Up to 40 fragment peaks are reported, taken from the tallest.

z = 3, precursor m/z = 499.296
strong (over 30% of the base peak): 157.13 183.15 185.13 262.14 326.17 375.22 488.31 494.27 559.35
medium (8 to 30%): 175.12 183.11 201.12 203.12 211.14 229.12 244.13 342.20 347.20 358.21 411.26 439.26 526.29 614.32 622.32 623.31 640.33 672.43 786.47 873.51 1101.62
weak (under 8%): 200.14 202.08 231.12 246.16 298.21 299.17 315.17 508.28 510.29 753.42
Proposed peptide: ALPIDLSNLALLDK
How sure: 0.99
Chemical formula: C68H118N16O21 | Matched intensity: 82% | Bonds covered: 10 of 13 | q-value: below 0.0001 | Neutral mass: 1494.866 Da | Order taken from the database: A1-L2, P3-I4, D13-K14
Ions assigned: 157.13 [a2], 183.11 [internal LS-H2O], 183.15 [internal LP-CO], 185.13 [b2], 201.12 [internal LS], 202.08 [internal SN], 211.14 [internal LP], 229.12 [internal ID], 244.13 [y2-H2O], 262.14 [y2], 298.21 [internal LAL], 299.17 [internal NLA], 315.17 [internal LSN], 326.17 [internal PID], 342.20 [internal IDL], 375.22 [y3], 439.26 [internal LPID], 488.31 [y4], 510.29 [b5], 526.29 [internal PIDLS], 559.35 [y5], 640.33 [internal PIDLSN], 672.43 [y6], 786.47 [y7], 873.51 [y8], 1101.62 [y10]

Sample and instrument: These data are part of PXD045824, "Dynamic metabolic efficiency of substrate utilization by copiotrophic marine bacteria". Species in the dataset: Alteromonas macleodii and Ruegeria pomeroyi DSS-3. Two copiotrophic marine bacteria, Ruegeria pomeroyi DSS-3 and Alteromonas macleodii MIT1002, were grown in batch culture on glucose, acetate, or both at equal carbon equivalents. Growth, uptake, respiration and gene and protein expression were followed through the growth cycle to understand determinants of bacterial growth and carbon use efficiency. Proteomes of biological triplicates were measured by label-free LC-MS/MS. Conditions of this sample: strain: DSS-3; material: cells; medium: acetate. Proteins were subjected to digestion with trypsin. The spectra were recorded on Orbitrap Fusion.